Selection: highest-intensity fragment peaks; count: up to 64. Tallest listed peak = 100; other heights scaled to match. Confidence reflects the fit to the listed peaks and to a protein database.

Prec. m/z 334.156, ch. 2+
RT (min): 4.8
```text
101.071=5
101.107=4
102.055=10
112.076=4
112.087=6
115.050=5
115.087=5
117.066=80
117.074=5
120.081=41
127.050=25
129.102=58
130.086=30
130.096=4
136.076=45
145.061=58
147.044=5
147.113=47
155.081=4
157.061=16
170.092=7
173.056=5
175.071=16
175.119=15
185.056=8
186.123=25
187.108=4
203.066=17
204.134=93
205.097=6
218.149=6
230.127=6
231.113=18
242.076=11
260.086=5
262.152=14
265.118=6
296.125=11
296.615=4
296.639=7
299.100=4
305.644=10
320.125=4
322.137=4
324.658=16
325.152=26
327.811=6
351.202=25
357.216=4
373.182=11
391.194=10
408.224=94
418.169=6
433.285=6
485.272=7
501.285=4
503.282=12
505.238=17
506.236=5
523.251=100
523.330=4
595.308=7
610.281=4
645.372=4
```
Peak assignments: 147.113: y1, 204.134: y2, 351.202: y3, 408.224: y4, 523.251: y5, 610.281: y6, 305.644: y6++, 145.061: b2, 260.086: b3, 129.102: y1-H2O, 130.086: y1-NH3, 186.123: y2-H2O, 187.108: y2-NH3, 391.194: y4-NH3, 505.238: y5-H2O, 296.639: y6-H2O++, 127.050: b2-H2O, 242.076: b3-H2O, 299.100: b4-H2O, 117.066: a2, 325.152: prec-H2O++, 173.056: internal DG, 175.071: internal SD-CO, 185.056: internal SD-H2O, 203.066: internal SD, 205.097: internal GF, 320.125: internal DGF, 101.107: imm. K, 120.081: imm. F
Likeliest peptide: GSDGFGK (confidence 0.99)
PTMs: none
Chemical formula: C28H42N8O11
Theoretical neutral mass: 666.2973 Da
Cleavages seen: 6 of 6
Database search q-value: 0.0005
Observed mass: 666.297 Da

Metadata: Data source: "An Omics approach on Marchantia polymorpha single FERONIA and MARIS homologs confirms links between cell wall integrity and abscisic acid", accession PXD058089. Origin (species): Marchantia polymorpha. Recorded for this sample: run type: fraction series; material: thallus with rhizoids; pooled conditions: Tak-1, Tak-2, Mpfer-1, Mpmri-1; extract: strong cation exchange fractionation; fraction: SCX fraction 5. Enzymatic digestion was performed using trypsin. Instrument: Q Exactive Plus (fragmentation by HCD).